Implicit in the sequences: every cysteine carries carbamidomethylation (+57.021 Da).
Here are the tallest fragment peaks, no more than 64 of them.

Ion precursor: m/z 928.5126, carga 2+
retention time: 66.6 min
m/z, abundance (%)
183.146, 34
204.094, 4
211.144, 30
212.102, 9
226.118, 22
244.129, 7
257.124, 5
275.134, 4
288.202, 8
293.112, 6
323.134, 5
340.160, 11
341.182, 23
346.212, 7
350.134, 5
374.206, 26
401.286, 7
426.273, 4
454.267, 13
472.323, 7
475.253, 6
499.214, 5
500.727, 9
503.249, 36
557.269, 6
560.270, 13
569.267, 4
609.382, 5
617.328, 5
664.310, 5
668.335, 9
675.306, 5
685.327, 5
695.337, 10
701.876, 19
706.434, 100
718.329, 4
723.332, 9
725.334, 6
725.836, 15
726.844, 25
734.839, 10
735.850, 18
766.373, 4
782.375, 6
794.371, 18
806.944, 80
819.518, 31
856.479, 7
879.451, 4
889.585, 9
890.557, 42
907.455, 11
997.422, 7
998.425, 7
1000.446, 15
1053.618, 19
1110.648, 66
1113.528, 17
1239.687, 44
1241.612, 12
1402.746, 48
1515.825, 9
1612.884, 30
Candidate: [Carbamyl]-TVPIYEGYALPHAILR (90%)
Mods: carbamylation on the N-terminus
Bond coverage: 14 of 15
Precursor neutral mass: 1855.011 Da
Interpreted peaks: 211.144 (int. PI) | 226.118 (b2-H2O) | 244.129 (b2) | 288.202 (y2) | 293.112 (int. YE) | 341.182 (b3) | 350.134 (int. YEG) | 374.206 (int. PIY) | 401.286 (y3) | 426.273 (a4) | 454.267 (b4) | 472.323 (y4) | 503.249 (int. PIYE) | 560.270 (int. PIYEG) | 609.382 (y5) | 617.328 (b5) | 701.876 (y12^2) | 706.434 (y6) | 723.332 (int. PIYEGY) | 806.944 (y14^2) | 819.518 (y7) | 856.479 (y15^2) | 890.557 (y8) | 1053.618 (y9) | 1110.648 (y10) | 1239.687 (y11) | 1402.746 (y12) | 1515.825 (y13) | 1612.884 (y14)

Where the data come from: Species sampled: Homo sapiens. Sample conditions: strain: BT-474; material: cultured breast cancer cells; extract: full proteome, hydrophilic strong anion exchange fractionation; fraction: 10. Fragmented using HCD.